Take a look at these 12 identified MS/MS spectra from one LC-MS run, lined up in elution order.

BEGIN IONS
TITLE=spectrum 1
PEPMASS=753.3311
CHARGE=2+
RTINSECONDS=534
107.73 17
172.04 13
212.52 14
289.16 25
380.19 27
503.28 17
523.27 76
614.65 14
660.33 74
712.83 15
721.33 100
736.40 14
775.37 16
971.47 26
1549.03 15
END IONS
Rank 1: GESM[Oxidation]NPVDHPHGGR
Assignment confidence: fairly high
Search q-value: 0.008
Neutral mass: 1504.648 Da
Stretches of unproven order: G1-N5, P6-V7, P10-H11, G12-R14
Interpreted peaks: y3 (289.16), y5 (523.27), y6 (660.33), parent-CH4SO²⁺ (721.33), y7 (775.37), y9 (971.47)

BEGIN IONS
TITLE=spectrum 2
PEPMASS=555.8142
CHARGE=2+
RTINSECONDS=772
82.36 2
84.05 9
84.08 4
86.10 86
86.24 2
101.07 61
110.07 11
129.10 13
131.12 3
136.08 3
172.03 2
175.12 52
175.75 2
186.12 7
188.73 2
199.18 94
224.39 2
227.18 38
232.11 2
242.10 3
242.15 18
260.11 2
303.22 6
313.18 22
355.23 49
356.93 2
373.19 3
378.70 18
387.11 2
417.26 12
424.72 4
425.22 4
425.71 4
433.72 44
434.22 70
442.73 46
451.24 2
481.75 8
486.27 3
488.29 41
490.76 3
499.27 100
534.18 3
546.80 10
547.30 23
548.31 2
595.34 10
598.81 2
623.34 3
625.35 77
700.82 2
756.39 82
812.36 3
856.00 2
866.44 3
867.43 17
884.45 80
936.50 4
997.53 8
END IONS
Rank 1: ILQMHANKR
Assignment confidence: high
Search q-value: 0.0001
Neutral mass: 1109.614 Da
Stretches of unproven order: none
Interpreted peaks: Imm-Q-NH3 (84.05), Imm-K-NH3 (84.08), Imm-L/I (86.10), Imm-Q (101.07), Imm-H (110.07), y1 (175.12), a2 (199.18), b2 (227.18), internal QM-CO (232.11), internal LQ (242.15), internal QM (260.11), y2 (303.22), y5²⁺ (313.18), b3 (355.23), y6²⁺ (378.70), y3 (417.26), y7-NH3²⁺ (434.22), y7²⁺ (442.73), internal HANK (451.24), b4 (486.27), y4 (488.29), y8-NH3²⁺ (490.76), y8²⁺ (499.27), parent-NH3²⁺ (547.30), a5 (595.34), b5 (623.34), y5 (625.35), y6 (756.39), y7-NH3 (867.43), y7 (884.45), b8 (936.50), y8 (997.53)

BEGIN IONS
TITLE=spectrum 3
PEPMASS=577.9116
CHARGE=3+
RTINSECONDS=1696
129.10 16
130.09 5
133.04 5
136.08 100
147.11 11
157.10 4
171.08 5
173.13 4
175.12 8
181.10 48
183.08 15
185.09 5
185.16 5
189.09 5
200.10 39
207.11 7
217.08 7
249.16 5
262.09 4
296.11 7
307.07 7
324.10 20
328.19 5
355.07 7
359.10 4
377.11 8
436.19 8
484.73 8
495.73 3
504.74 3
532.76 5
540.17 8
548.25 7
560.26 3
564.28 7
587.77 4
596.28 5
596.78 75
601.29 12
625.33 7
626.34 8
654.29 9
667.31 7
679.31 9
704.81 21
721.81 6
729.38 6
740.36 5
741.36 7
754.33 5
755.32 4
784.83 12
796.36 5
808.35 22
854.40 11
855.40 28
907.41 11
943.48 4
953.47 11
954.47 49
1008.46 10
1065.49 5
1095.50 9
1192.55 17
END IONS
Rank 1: YC[Carbamidomethyl]TDPSTVEDKC[Carbamidomethyl]EK
Assignment confidence: high
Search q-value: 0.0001
Neutral mass: 1730.713 Da
Stretches of unproven order: C12-E13
Interpreted peaks: y1-H2O (129.10), y1-NH3 (130.09), Imm-C(cam) (133.04), Imm-Y (136.08), y1 (147.11), internal PS-CO (157.10), internal ST-H2O (171.08), internal PS (185.09), internal ST (189.09), internal TD (217.08), internal C[Carbamidomethyl]T (262.09), a2 (296.11), b2 (324.10), internal C[Carbamidomethyl]TD-H2O (359.10), internal C[Carbamidomethyl]TD (377.11), y3 (436.19), y8-H2O²⁺ (495.73), y8²⁺ (504.74), b4 (540.17), y9²⁺ (548.25), y4 (564.28), y10-H2O²⁺ (587.77), y10²⁺ (596.78), y11²⁺ (654.29), y5 (679.31), y12²⁺ (704.81), y13²⁺ (784.83), y6 (808.35), y7 (907.41), y8 (1008.46), y9 (1095.50), y10 (1192.55)

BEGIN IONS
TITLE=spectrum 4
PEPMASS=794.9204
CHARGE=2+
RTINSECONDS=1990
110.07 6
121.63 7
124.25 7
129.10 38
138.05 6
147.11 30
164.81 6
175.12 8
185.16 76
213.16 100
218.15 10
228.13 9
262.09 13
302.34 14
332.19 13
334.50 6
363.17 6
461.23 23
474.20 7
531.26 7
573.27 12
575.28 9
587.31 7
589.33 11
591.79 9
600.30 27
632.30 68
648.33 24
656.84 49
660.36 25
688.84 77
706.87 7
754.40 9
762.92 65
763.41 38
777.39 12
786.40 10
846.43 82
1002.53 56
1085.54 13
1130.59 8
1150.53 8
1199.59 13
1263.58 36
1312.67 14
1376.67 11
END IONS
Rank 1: IVINM[Oxidation]GVGEAKENAK
Assignment confidence: high
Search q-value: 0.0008
Neutral mass: 1587.826 Da
Stretches of unproven order: I1-V2, G6-V7, G8-E9
Interpreted peaks: y1-H2O (129.10), y1 (147.11), a2 (185.16), b2 (213.16), y2 (218.15), internal IN (228.13), internal NM[Oxidation] (262.09), y3 (332.19), y4 (461.23), y11²⁺ (575.28), y5 (589.33), y12-CH4SO²⁺ (600.30), y12²⁺ (632.30), y13-CH4SO²⁺ (656.84), y6 (660.36), y13²⁺ (688.84), parent-CH4SO²⁺ (762.92), y8 (846.43), y10 (1002.53), y12-CH4SO (1199.59), y13-CH4SO (1312.67), y13 (1376.67)

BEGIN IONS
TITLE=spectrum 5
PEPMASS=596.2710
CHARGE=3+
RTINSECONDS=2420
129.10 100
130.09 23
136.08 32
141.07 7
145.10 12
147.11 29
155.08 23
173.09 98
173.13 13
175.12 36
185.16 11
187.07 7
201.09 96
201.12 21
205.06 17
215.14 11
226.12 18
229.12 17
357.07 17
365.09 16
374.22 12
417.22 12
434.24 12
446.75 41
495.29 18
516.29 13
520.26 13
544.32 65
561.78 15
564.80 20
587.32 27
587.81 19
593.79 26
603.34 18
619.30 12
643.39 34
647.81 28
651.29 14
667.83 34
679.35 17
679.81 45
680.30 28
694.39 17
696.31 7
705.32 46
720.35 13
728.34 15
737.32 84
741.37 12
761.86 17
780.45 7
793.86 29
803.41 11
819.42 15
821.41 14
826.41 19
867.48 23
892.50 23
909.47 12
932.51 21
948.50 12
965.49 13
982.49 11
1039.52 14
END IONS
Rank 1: AEIDGDM[Oxidation]GDSHVGLQAR
Assignment confidence: high
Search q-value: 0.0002
Neutral mass: 1785.791 Da
Stretches of unproven order: A1-E2, G8-D9, G13-L14, Q15-A16
Interpreted peaks: a2 (173.09), y1 (175.12), b2 (201.09), internal M[Oxidation]G (205.06), internal ID (229.12), y3 (374.22), y8²⁺ (434.24), y10²⁺ (520.26), y5 (544.32), y11-CH4SO²⁺ (561.78), y11²⁺ (593.79), y12-CH4SO²⁺ (619.30), y6 (643.39), y13-CH4SO²⁺ (647.81), y12²⁺ (651.29), y13²⁺ (679.81), y14-CH4SO²⁺ (705.32), y14²⁺ (737.32), y15-CH4SO²⁺ (761.86), y7 (780.45), y15²⁺ (793.86), y8 (867.48), y9-NH3 (965.49), y10 (1039.52)

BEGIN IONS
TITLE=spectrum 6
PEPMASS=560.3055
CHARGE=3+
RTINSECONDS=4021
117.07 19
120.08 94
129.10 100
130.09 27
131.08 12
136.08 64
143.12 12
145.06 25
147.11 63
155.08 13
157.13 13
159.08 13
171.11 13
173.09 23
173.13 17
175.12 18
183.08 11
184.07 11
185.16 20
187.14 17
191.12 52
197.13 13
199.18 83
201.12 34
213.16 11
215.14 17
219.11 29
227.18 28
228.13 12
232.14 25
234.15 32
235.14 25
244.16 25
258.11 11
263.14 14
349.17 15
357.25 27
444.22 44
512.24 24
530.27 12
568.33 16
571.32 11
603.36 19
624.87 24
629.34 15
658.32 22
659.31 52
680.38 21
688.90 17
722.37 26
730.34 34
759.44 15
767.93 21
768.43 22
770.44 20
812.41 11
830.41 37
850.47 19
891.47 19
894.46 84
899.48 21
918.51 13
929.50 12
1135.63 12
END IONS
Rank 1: GSGTQLATIKAEEFVK
Assignment confidence: high
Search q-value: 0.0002
Neutral mass: 1677.895 Da
Stretches of unproven order: G1-S2, G3-T4, A7-I9, A11-E13, F14-V15
Interpreted peaks: a2 (117.07), Imm-F (120.08), y1-H2O (129.10), y1-NH3 (130.09), b2 (145.06), y1 (147.11), b3-H2O (184.07), y3²⁺ (197.13), y10²⁺ (568.33), y11²⁺ (624.87), y12-NH3²⁺ (680.38), y12²⁺ (688.90), y6 (722.37), y14²⁺ (767.93), y14²⁺ iso1 (768.43), b9-NH3 (812.41), y7 (850.47), y10 (1135.63)

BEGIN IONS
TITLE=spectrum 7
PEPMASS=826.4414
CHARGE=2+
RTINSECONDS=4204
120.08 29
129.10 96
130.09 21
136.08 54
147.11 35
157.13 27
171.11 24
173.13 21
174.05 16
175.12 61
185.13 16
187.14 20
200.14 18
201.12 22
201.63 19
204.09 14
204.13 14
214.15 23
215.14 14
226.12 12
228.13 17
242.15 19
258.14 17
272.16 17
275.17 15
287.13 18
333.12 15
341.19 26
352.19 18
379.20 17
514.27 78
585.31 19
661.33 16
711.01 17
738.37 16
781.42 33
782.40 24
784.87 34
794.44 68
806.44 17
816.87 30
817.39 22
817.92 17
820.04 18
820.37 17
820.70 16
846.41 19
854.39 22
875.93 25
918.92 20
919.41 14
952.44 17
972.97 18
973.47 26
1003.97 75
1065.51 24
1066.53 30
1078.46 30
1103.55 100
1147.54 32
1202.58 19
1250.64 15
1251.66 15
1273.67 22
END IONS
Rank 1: KYSPQEISAM[Oxidation]ILQK
Assignment confidence: fairly high
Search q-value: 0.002
Neutral mass: 1650.868 Da
Stretches of unproven order: K1-S3, P4-I7, S8-L12
Interpreted peaks: y1-H2O (129.10), y1-NH3 (130.09), Imm-Y (136.08), y1 (147.11), y2-NH3 (258.14), y2 (275.17), b3 (379.20), parent-CH4SO²⁺ (794.44), y7 (806.44), parent-NH3²⁺ (817.92), y11 (1273.67)

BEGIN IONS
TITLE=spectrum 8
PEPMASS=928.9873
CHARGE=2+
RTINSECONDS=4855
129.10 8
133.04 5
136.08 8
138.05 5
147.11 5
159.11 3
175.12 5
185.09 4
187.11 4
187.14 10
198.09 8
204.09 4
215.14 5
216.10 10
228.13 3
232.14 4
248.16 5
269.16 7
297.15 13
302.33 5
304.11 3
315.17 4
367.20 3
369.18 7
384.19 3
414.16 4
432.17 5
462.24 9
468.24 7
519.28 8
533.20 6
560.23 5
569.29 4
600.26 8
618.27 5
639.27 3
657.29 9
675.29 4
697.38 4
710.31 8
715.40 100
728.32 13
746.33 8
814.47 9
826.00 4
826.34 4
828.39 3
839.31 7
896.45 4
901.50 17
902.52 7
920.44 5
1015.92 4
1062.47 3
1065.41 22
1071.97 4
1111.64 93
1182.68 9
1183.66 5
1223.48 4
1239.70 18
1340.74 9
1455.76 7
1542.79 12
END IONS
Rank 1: GASVSDTGAPISVPVGDVTK
Assignment confidence: high
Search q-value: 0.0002
Neutral mass: 1855.960 Da
Stretches of unproven order: G1-S3, P10-I11, P14-V15, G16-V18
Interpreted peaks: y1-H2O (129.10), y1 (147.11), internal SV-CO (159.11), internal SV (187.11), b3-H2O (198.09), b3 (216.10), y2 (248.16), b4-H2O (297.15), internal SDT (304.11), b4 (315.17), b5-H2O (384.19), internal PVGDV (468.24), y5 (519.28), internal PVGDVT (569.29), b7-H2O (600.26), b7 (618.27), b8-H2O (657.29), b8 (675.29), y7-H2O (697.38), y7 (715.40), b9-H2O (728.32), b9 (746.33), y8 (814.47), y9 (901.50), y11 (1111.64), y12 (1182.68), y13 (1239.70), y14 (1340.74), y15 (1455.76), y16 (1542.79)

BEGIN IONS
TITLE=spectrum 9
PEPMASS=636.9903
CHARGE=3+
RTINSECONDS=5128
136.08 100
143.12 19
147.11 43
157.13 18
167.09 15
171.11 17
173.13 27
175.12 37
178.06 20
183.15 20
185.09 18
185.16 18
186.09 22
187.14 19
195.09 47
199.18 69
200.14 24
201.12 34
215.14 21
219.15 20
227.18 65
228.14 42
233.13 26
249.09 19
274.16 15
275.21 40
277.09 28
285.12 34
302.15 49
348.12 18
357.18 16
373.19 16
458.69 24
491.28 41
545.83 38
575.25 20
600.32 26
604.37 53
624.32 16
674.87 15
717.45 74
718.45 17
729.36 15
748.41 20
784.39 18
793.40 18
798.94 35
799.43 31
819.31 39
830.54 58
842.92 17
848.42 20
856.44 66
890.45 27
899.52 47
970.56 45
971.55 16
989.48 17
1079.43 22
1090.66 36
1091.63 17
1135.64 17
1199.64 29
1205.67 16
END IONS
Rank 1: M[Oxidation]EANLEDPYILITDKK
Assignment confidence: high
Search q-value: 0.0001
Neutral mass: 1907.949 Da
Stretches of unproven order: M1-E2, N4-L5, P8-Y9, T13-D14
Interpreted peaks: Imm-Y (136.08), y1 (147.11), a2 (249.09), y2 (275.21), b2 (277.09), b3 (348.12), internal NLE (357.18), y4 (491.28), y9²⁺ (545.83), b5 (575.25), y5 (604.37), y6 (717.45), b7 (819.31), y7 (830.54), b9 (1079.43), y9 (1090.66), y10 (1205.67)

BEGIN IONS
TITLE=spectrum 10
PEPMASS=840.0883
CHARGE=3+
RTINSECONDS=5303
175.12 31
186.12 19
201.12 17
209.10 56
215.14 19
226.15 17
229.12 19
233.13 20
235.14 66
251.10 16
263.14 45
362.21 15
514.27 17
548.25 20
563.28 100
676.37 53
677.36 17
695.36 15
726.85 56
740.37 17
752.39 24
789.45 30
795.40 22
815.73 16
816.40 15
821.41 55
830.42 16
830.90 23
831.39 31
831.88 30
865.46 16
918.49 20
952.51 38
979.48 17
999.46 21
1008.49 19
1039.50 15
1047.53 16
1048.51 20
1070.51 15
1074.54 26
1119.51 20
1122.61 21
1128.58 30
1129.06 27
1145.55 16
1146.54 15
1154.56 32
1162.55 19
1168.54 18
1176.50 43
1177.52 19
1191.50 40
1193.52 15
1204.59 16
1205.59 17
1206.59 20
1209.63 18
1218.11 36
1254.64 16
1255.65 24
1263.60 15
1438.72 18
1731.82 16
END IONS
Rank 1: YVVEAPKPEELTDEELLGSNSAK
Assignment confidence: fairly high
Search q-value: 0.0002
Neutral mass: 2517.243 Da
Stretches of unproven order: Y1-V2, E4-K7, P8-L11, G18-K23
Interpreted peaks: y2-NH3 (201.12), a2 (235.14), b2 (263.14), b3 (362.21), y6 (563.28), y7 (676.37), y8 (789.45), y9 (918.49), y10 (1047.53), y20-NH3²⁺ (1070.51), y21²⁺ (1128.58), y11-NH3 (1145.55), y11 (1162.55), b11 (1255.65), y12 (1263.60), y16 (1731.82)

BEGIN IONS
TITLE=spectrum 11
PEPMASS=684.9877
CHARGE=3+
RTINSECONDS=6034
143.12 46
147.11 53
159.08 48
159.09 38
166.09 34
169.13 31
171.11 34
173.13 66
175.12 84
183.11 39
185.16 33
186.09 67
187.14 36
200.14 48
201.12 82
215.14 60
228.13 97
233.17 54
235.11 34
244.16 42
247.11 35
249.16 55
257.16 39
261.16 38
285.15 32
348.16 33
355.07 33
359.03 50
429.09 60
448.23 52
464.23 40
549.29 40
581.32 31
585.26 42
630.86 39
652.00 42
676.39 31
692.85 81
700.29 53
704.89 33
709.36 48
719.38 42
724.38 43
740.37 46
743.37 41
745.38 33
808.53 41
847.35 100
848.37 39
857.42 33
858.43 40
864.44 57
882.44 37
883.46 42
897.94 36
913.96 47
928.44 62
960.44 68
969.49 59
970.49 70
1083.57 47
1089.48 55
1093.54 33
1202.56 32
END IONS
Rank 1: GTTGTQASFLELFDGDHEK
Assignment confidence: fairly high
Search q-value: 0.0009
Neutral mass: 2051.941 Da
Stretches of unproven order: G1-T2, T3-F9, G15-E18
Interpreted peaks: y1 (147.11), b2 (159.08), y5 (585.26), y6 (700.29), y7 (847.35), y8 (960.44), y9 (1089.48), y10 (1202.56)

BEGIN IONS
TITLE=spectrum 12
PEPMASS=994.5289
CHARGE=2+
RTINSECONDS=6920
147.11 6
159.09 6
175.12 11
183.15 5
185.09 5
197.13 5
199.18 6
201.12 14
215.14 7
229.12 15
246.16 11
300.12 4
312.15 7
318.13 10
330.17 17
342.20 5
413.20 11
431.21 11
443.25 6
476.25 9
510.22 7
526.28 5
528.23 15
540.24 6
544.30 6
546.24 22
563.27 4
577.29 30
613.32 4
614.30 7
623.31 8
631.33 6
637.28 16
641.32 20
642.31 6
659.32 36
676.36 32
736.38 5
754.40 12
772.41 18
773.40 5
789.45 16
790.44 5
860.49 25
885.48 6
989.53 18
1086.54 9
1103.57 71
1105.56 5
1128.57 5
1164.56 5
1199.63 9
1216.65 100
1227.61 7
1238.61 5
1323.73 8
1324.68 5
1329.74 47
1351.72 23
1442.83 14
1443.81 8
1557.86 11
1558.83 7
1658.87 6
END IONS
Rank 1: DLTTDLIINEAIVTTEAR
Assignment confidence: high
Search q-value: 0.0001
Neutral mass: 1987.043 Da
Stretches of unproven order: D1-L2, T15-E16
Interpreted peaks: y1 (175.12), internal LT-H2O (197.13), a2 (201.12), internal LT (215.14), b2 (229.12), y2 (246.16), internal TTD-H2O (300.12), b3-H2O (312.15), internal TTD (318.13), b3 (330.17), internal DLI (342.20), b4-H2O (413.20), b4 (431.21), internal TDLI (443.25), y4 (476.25), b5-H2O (528.23), b5 (546.24), y5 (577.29), a6 (631.33), b6-H2O (641.32), b6 (659.32), y6 (676.36), b7-H2O (754.40), b7 (772.41), y7 (789.45), y8 (860.49), b8 (885.48), y9 (989.53), y10-NH3 (1086.54), y10 (1103.57), b10 (1128.57), b11 (1199.63), y11 (1216.65), y12 (1329.74), y13 (1442.83), y14 (1557.86)

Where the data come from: Protein digestion was performed with trypsin.